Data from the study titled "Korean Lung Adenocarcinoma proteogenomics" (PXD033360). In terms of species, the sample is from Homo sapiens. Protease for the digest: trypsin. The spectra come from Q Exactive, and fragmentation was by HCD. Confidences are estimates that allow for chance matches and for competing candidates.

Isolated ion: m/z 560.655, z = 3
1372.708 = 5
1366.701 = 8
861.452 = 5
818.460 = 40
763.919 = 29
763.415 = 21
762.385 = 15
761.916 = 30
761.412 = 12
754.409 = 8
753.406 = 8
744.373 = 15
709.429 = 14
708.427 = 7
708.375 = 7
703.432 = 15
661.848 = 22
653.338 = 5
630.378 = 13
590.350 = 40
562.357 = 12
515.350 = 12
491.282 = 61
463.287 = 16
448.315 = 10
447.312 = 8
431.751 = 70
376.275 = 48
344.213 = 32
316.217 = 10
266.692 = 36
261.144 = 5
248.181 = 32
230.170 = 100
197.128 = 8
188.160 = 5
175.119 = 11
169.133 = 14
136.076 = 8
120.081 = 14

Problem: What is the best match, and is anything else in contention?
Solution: [TMT6plex]-NFVLDNTDRK[TMT6plex] (99%)

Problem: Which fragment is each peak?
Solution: 120.081 imm(F) | 230.170 cleaved tag | 266.692 y2^2+ | 316.217 a1 | 344.213 b1 | 376.275 y1 | 431.751 y5^2+ | 463.287 a2 | 491.282 b2 | 515.350 y2-NH3 | 562.357 a3 | 590.350 b3 | 630.378 y3-NH3 | 703.432 b4 | 818.460 b5